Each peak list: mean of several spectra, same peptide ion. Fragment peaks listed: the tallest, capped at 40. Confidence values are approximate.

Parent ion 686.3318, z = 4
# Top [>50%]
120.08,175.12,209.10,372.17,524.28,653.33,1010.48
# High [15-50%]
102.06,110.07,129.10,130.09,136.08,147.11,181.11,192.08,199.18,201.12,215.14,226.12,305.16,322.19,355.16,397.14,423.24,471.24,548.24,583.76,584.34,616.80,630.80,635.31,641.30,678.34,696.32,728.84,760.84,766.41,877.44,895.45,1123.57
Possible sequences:
#1 AHYVLM[Oxidation]NVEAPQEVIDELETTFR with a sodium ion in place of a proton (+21.982 Da); the site is not settled | firm, 99%
Source protein: Small ribosomal subunit protein bS6 (rpsF, P02358)
Location: 57-79
Organism: Escherichia coli
Ion assignments: 102.06 [imm. E]; 110.07 [imm. H]; 120.08 [imm. F]; 136.08 [imm. Y]; 175.12 [y1]; 181.11 [a2]; 209.10 [b2]; 226.12 [internal PQ]; 305.16 [y2-NH3]; 322.19 [y2]; 355.16 [internal PQE]; 372.17 [b3]; 423.24 [y3]; 471.24 [b4]; 524.28 [y4]; 548.24 [b9++]; 583.76 [b10++]; 635.31 [y5-H2O]; 653.33 [y5]; 696.32 [b12++]; 760.84 [b13++]; 766.41 [y6]; 877.44 [y7-H2O]; 895.45 [y7]; 1010.48 [y8]; 1123.57 [y9]

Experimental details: Material from Escherichia coli was analysed. Fragmentation method: HCD.